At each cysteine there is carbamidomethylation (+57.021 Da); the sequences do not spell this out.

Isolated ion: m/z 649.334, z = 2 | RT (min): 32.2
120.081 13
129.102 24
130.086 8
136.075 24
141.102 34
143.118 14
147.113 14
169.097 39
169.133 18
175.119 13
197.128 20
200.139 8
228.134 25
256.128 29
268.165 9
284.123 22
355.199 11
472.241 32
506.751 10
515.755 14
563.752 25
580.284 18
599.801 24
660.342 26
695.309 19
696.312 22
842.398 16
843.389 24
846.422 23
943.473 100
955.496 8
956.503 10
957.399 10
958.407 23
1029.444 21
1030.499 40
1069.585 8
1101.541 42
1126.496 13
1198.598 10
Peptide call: VPASPWGNNSLR, 99%
Formula: C57H88N18O17
Calculated monoisotopic mass: 1296.6575 Da
Intensity explained: 57%
Bond coverage: 7 of 11
Fragment assignments: y1 = 175.119, y6 = 660.342, y7 = 846.422, y8 = 943.473, y8^2+ = 472.241, y9 = 1030.499, y9^2+ = 515.755, y10 = 1101.541, y11 = 1198.598, y11^2+ = 599.801, b2 = 197.128, b3 = 268.165, b4 = 355.199, y9-H2O^2+ = 506.751, a2 = 169.133, internal PA-CO = 141.102, internal PA = 169.097, internal PAS = 256.128

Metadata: Digestion protease: trypsin. Instrument and fragmentation method: Q Exactive HF, HCD.